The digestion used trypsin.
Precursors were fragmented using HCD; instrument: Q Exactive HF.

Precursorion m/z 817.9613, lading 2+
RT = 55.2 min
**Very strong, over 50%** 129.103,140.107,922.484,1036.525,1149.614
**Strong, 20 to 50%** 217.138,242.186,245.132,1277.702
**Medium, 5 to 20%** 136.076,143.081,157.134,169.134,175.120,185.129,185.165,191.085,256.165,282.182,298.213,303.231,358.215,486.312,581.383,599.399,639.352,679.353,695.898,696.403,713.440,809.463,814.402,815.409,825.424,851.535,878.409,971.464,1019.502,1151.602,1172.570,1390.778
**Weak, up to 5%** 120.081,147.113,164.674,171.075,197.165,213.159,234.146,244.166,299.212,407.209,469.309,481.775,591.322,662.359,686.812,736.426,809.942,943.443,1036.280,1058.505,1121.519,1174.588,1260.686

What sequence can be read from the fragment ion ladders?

The precursor at m/z 817.9613 with charge 2+ has a neutral mass of 1633.908 Da.

y ladder, read from the C-terminal end, beginning with water plus a proton (19.018):
y1 175.120: +156.102 = R
y3 407.209: +232.089 = a gap consistent with M + T
y(n) 591.322: +184.113 = a gap consistent with A + L/I
y(n) 662.359: +71.037 = A
y(n) 825.424: +163.065 = Y
y(n) 922.484: +97.060 = P
y(n) 1036.525: +114.041 = N
y(n) 1149.614: +113.089 = L/I
y(n) 1277.702: +128.088 = K
y(n) 1390.778: +113.076 = L/I
End of the y ladder to MH+: 244.14 = a gap consistent with F + P, or L/I + M

Here is the b series, read from the N-terminus and starting from a proton (1.007):
b2 245.132: +244.125 = a gap consistent with F + P, or L/I + M
b3 358.215: +113.083 = L/I
b4 486.312: +128.097 = K
b5 599.399: +113.087 = L/I
b6 713.440: +114.041 = N

So far the sequence reads [gap 244.125]LKLNPYA[gap 184.113][gap 232.089]R, with masses in place of the unread parts. Read L as L or I.

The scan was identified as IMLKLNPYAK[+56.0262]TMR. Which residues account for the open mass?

244.125 = IM (calculated 244.125)
184.113 = K[+56.0262] (calculated 184.121)
232.089 = TM (calculated 232.088)
Its calculated mass is 1633.905 Da, and the precursor gives 1633.908.

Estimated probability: 90%
Peaks accounted for:
* 922.48 = y7
* 1036.53 = y8
* 1149.61 = y9
* 245.13 = b2
* 242.19 = internal LK
* 217.14 = a2
* 1277.70 = y10
* 599.40 = b5
* 175.12 = y1
* 639.35 = y10 2+
* 581.38 = b5-H2O
* 696.40 = b6-NH3
* 695.90 = y11 2+
* 486.31 = b4
* 1390.78 = y11
* 713.44 = b6
* 358.22 = b3
* 1019.50 = y8-NH3
* 825.42 = y6
* 256.17 = internal AK[+56.0262]
* 136.08 = Imm-Y
* 407.21 = y3
* 662.36 = y5
* 591.32 = y4
* 1260.69 = y10-NH3